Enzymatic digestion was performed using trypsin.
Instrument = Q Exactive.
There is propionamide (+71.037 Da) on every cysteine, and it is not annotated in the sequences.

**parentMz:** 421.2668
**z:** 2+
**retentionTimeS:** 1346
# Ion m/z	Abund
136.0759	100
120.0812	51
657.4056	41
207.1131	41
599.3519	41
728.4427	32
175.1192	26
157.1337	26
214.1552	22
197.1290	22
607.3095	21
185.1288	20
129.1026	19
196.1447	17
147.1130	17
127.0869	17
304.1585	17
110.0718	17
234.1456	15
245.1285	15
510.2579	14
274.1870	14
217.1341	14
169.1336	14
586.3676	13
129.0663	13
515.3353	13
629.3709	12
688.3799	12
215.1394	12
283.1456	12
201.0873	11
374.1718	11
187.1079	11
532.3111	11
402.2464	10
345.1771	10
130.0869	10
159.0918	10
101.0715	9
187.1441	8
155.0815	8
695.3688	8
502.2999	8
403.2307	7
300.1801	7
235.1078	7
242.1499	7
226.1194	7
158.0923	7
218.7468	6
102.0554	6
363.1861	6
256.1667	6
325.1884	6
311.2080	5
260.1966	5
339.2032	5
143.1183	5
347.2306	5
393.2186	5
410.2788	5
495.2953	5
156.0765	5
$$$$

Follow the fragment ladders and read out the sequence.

The 2+ precursor ion, m/z 421.2668, has neutral mass 840.519 Da.

Beginning at water plus a proton (19.018), read the y ions from the C-terminus:
y1 175.1192: +156.1014 = R
y3 402.2464: +227.1272 = possibly A + R, or L/I + N, or Q + V (order not shown)
y4 515.3353: +113.0889 = L/I
y5 586.3676: +71.0323 = A
y6 657.4056: +71.0380 = A
y7 728.4427: +71.0371 = A
Mass difference, last y ion to MH+: 113.08 = L/I

Reading from the N-terminal end, the b series starts at a proton (1.007):
b2 185.1288: +184.1215 = possibly A + L/I (order not shown)
b3 256.1667: +71.0379 = A

These steps get as far as LAAAL[227.1272 Da]R, leaving the gaps open. L stands for leucine or isoleucine, which have the same mass.

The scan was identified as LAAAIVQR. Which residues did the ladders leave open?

227.1272: VQ, 227.127 by calculation
Total: 840.518 Da calculated, 840.519 Da from the precursor.

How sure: very strong
Fragment matches:
| m/z | ion |
|---|---|
| 101.0715 | Q immonium |
| 157.1337 | a2 |
| 158.0923 | y1-17 |
| 175.1192 | y1 |
| 185.1288 | b2 |
| 256.1667 | b3 |
| 402.2464 | y3 |
| 515.3353 | y4 |
| 586.3676 | y5 |
| 657.4056 | y6 |
| 728.4427 | y7 |